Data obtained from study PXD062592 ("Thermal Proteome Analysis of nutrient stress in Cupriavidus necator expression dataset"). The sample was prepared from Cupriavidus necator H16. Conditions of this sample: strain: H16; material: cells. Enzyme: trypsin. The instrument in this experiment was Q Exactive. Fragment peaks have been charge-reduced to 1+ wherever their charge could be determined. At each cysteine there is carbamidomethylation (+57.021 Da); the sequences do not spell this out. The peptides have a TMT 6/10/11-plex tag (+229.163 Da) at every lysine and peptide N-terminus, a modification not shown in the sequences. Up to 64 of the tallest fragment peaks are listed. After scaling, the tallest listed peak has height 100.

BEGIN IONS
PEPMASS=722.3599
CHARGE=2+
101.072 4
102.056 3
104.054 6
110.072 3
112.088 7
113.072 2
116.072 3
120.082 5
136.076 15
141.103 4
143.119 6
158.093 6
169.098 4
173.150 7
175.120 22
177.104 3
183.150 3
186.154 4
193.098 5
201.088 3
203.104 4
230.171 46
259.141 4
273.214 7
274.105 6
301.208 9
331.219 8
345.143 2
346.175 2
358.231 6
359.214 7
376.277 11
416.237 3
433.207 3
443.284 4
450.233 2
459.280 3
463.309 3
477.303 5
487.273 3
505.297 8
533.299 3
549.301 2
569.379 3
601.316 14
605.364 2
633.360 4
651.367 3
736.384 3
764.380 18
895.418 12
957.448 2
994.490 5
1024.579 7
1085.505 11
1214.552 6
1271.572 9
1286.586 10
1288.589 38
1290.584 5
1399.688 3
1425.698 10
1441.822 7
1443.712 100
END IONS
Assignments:
y1 +R 175.120
y4 +SST 450.233
y5 +V 549.301
y8 +NYM 957.448
y10 +GA 1085.505
b1 +E 359.214
b2 +G 416.237
b3 +A 487.273
b4 +N 601.316
b5 +Y 764.380
b6 +M 895.418
b7 +V 994.490
y1-NH3 158.093
y2-NH3 259.141
y3-NH3 346.175
y4-NH3 433.207
a1 331.219
a3 459.280
a5 736.384
precursor 1443.712
imm(E) 102.056
imm(M) 104.054
imm(R-NH3) 112.088
imm(Y) 136.076
cleaved tag 230.171
Top candidate: EGANYMVSSTR (99%)
Modifications: only the fixed ones; Calculated mass: 1442.7027 Da; Mass error: +1.8 ppm